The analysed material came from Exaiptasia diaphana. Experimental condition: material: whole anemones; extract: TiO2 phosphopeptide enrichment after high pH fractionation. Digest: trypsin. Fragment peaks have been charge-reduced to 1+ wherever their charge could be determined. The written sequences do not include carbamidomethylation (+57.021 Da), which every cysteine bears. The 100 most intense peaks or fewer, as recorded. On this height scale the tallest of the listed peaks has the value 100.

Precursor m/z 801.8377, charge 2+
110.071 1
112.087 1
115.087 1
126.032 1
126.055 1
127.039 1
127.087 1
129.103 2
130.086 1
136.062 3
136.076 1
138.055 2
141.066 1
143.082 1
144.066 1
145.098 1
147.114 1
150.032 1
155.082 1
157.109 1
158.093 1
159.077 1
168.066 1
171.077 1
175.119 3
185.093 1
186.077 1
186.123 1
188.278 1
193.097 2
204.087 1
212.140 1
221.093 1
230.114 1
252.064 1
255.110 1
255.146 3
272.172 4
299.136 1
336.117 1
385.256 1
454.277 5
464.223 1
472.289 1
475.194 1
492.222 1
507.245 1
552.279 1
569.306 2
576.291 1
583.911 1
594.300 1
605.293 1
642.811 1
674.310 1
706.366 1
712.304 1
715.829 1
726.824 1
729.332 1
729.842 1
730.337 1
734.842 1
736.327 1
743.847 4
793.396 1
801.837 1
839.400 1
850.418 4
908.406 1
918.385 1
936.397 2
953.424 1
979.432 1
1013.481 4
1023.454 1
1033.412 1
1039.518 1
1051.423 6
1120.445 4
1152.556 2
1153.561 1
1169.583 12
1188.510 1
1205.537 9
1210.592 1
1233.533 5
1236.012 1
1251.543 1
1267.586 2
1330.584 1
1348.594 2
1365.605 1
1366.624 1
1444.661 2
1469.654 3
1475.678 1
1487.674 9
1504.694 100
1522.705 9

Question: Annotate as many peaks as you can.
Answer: 175.12 is y1, 272.17 is y2, 385.26 is y3, 221.09 is b2, 336.12 is b3, 492.22 is b4, 712.30 is b6, 936.40 is b8, 1051.42 is b9, 157.11 is y1-H2O, 158.09 is y1-NH3, 255.15 is y2-NH3, 454.28 is y4-H3PO4, 569.31 is y5-H3PO4, 706.37 is y6-H3PO4, 793.40 is y7-H3PO4, 850.42 is y8-H3PO4, 1013.48 is y9-H3PO4, 507.25 is y9-H3PO4^2, 1169.58 is y10-H3PO4, 642.81 is y11-H3PO4^2, 475.19 is b4-NH3, 918.39 is b8-H2O, 1033.41 is b9-H2O, 1120.45 is b10-H3PO4, 1233.53 is b11-H3PO4, 1330.58 is b12-H3PO4, 193.10 is a2, 464.22 is a4, 908.41 is a8, 801.84 is parent^2, 110.07 is Imm-H, 112.09 is Imm-R-NH3, 136.08 is Imm-Y

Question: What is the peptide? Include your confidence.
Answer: GYDRYGSHDS[Phospho]LPR [99%]

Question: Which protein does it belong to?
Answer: G-protein coupled receptors family 1 profile domain-containing protein (A0A913X7H3), residues 448 to 460.

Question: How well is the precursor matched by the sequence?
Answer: Compared with the calculated m/z (801.8385), the error amounts to -1.0 ppm.

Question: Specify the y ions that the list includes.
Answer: y1, y2 and y3.